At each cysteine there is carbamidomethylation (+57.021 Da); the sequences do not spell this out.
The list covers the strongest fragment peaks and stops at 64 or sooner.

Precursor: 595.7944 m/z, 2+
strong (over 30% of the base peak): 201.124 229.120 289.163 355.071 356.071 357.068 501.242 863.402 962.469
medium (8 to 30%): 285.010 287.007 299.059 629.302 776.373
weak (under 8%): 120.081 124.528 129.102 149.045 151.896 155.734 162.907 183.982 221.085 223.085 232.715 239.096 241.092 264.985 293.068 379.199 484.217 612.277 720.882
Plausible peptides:
  EVVSFQPDNR [99%]
Modified residues: none
Elemental formula: C51H79N15O18
Calculated mass: 1189.5728 Da
Cleavages seen: 6 of 9
Protein match: Nibrin (LOC113492170, A0A7E5VAK5)
Position in protein: 201-210
Protein's organism: Trichoplusia ni
Order taken from the database: E1-V2, P7-D8, N9-R10
Labelled peaks:
ion	m/z
F immonium	120.081
a2	201.124
b2	229.120
y2	289.163
y4-17	484.217
y4	501.242
y5-17	612.277
y5	629.302
y6	776.373
y7	863.402
y8	962.469

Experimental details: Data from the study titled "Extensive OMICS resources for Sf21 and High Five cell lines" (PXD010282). Organisms in this study: Spodoptera frugiperda and Trichoplusia ni. Experimental condition: strain: High Five; material: cells; extract: tryptic peptides, high pH reversed-phase prefractionated; method: MaxQuant Andromeda peak list, HCD FTMS. The enzyme used for digestion was trypsin. Fragments with a clear isotope pattern were recalculated as singly charged ions.